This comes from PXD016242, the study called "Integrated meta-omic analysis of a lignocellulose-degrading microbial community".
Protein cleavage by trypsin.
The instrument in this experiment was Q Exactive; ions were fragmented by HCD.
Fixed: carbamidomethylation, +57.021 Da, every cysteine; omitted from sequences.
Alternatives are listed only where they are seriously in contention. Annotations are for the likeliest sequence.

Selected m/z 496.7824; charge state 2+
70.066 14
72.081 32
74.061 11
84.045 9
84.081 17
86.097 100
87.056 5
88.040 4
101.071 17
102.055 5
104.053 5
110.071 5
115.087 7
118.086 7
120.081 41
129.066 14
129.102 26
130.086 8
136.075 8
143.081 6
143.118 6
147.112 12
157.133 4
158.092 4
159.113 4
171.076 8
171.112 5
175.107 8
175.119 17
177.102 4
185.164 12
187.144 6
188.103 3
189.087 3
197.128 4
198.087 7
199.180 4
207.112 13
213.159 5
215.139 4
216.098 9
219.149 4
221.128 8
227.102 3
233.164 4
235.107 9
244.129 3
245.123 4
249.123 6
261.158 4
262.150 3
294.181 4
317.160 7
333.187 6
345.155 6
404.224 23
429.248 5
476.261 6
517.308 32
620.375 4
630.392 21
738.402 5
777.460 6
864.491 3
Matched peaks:
175.119,y1
262.150,y2
333.187,y3
404.224,y4
517.308,y5
630.392,y6
777.460,y7
864.491,y8
129.066,b2
216.098,b3
158.092,y1-NH3
245.123,y2-NH3
198.087,b3-H2O
345.155,b4-H2O
101.071,a2
188.103,a3
115.087,internal AA-CO
143.081,internal AA
207.112,internal SF-CO
233.164,internal FL-CO
235.107,internal SF
261.158,internal FL
86.097,imm. L/I
120.081,imm. F
Top candidate: GASFLIAASR, probability 99%
Elemental formula: C44H73N13O13 | Theoretical neutral mass: 991.5451 Da | Backbone bonds with an ion: 8 of 9 | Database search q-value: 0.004 | Source protein: Malate oxidoreductase (COPRO5265_0583, B5Y841) | Protein's organism: Coprothermobacter proteolyticus | Precursor neutral mass: 991.550 Da